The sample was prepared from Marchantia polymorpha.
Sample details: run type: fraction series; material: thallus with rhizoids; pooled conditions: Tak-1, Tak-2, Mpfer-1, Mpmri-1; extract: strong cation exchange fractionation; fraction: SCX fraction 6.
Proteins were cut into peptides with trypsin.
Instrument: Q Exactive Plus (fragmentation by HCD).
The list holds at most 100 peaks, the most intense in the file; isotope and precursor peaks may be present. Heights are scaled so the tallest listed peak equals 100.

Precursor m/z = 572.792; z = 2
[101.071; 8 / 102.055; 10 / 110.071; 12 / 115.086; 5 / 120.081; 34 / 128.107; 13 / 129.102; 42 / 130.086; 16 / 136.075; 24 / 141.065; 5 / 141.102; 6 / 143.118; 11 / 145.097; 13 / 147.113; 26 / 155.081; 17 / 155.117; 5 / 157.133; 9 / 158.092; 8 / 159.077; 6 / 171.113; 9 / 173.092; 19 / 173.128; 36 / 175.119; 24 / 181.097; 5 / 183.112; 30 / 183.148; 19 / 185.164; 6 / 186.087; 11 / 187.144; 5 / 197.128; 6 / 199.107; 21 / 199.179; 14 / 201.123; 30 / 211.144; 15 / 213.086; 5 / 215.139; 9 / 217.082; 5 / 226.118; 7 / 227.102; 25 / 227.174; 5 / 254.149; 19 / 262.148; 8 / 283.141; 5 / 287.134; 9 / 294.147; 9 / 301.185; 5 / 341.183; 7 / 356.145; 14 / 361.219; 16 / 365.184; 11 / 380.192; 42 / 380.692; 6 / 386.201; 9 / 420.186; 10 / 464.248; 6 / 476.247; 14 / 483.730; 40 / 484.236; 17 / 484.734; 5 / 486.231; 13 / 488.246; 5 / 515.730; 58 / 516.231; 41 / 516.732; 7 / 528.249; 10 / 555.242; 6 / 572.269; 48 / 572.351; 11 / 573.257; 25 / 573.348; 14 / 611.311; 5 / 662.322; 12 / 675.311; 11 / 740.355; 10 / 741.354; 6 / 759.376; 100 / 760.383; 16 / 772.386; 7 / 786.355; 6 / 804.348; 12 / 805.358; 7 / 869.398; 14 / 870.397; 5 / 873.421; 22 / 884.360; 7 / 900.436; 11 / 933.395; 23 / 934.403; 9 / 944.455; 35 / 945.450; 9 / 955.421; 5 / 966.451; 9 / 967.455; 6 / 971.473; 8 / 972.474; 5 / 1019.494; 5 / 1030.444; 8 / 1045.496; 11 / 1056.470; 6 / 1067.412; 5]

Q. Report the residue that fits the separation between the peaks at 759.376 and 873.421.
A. Subtraction gives 114.045, which matches the residue mass of asparagine (N) (114.043).

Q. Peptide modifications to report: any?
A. No, none to report.

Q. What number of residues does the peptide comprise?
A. The peptide has 10 residues.

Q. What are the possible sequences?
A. VTANPWDVSR
How sure: 99%

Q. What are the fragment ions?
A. 175.119 is y(1)+; 262.148 is y(2)+; 361.219 is y(3)+; 476.247 is y(4)+; 662.322 is y(5)+; 759.376 is y(6)+; 380.192 is y(6)++; 873.421 is y(7)+; 944.455 is y(8)+; 1045.496 is y(9)+; 201.123 is b(2)+; 386.201 is b(4)+; 158.092 is y(1)-NH3+; 183.112 is b(2)-H2O+; 254.149 is b(3)-H2O+; 173.128 is a(2)+; 283.141 is internal-ANP; 287.134 is internal-TAN; 380.692 is y(6)++ 13C; 760.383 is y(6)+ 13C

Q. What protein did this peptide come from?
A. Glutamyl-tRNA(Gln) amidotransferase subunit A, chloroplastic/mitochondrial (GATA, A0A176WIP2), residues 192 to 201.